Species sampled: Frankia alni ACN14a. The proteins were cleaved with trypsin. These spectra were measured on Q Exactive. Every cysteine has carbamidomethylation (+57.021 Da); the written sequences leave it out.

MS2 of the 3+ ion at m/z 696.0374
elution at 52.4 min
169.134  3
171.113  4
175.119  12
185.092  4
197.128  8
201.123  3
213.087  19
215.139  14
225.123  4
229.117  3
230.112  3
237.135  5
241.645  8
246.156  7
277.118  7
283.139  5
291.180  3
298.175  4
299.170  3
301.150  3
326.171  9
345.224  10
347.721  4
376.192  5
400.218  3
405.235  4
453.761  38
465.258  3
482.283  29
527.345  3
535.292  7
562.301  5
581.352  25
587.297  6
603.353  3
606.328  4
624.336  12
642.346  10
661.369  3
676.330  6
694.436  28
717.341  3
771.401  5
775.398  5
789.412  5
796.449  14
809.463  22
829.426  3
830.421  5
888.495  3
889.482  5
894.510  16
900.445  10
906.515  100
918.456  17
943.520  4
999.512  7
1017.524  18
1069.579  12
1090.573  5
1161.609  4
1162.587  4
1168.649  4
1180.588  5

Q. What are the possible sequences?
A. ELGDKVFEVYPDIVHVAR (confidence 0.99)

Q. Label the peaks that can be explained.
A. y1 +R = 175.119, y2 +A = 246.156, y3 +V = 345.224, y4 +H = 482.283, y4++ = 241.645, y5 +V = 581.352, y5++ = 291.180, y6 +I = 694.436, y6++ = 347.721, y7 +D = 809.463, y7++ = 405.235, y8 +P = 906.515, y8++ = 453.761, y9 +Y = 1069.579, y9++ = 535.292, y10 +V = 1168.649, b6 = 642.346, b7 +F = 789.412, b8 +E = 918.456, b9 +V = 1017.524, b10 +Y = 1180.588, y4-NH3 = 465.258, y8-NH3 = 889.482, b2-H2O = 225.123, b6-H2O = 624.336, b7-H2O = 771.401, b8-H2O = 900.445, b9-H2O = 999.512, b10-H2O = 1162.587, a2 = 215.139, LG internal = 171.113, PD-CO internal = 185.092, EV-CO internal = 201.123, PD internal = 213.087, EV internal = 229.117, VH internal = 237.135, FE internal = 277.118, GDK internal = 301.150, PDI internal = 326.171, GDKV internal = 400.218, PDIVH internal = 562.301, PDIVHV internal = 661.369

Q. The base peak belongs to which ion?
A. m/z: 906.515 | Ion: y8 | Description: the last 8 residues (PDIVHVAR), charge 1+

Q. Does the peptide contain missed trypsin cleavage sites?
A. Yes; the enzyme missed 1, after K5.